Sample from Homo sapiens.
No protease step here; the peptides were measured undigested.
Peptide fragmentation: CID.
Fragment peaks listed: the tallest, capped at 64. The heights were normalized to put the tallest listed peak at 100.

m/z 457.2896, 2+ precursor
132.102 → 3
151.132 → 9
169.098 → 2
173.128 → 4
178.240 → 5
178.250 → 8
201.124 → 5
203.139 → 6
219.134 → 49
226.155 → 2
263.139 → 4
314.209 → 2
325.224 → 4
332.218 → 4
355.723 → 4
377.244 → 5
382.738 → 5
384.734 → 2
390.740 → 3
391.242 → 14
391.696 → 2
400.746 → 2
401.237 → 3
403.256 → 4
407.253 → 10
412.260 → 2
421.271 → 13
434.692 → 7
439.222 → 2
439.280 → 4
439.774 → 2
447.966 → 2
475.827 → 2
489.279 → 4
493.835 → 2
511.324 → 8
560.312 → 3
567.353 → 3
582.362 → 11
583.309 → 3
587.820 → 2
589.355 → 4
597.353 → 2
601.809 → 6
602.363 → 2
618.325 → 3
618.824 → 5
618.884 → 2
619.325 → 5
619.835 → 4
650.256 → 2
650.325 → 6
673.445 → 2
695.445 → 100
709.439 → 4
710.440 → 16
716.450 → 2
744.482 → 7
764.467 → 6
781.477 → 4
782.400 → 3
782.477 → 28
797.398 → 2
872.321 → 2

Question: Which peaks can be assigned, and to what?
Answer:
- 132.102: y1
- 201.124: y2-H2O
- 219.134: y2
- 226.155: b2
- 314.209: y3-H2O
- 325.224: b3
- 332.218: y3
- 382.738: b8-H2O^2
- 403.256: y4
- 412.260: b4
- 511.324: b5
- 567.353: internal PVSVAI
- 582.362: b6
- 589.355: y6
- 695.445: b7
- 764.467: b8-H2O
- 782.477: b8

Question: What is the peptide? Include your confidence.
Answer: KPVSVAISL
Chance of being right: 99%

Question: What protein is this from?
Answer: FERM domain-containing protein 8 (FRMD8, Q9BZ67), residues 290 to 298.

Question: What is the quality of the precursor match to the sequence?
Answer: The calculated m/z is 457.2895, so the error is +0.3 ppm.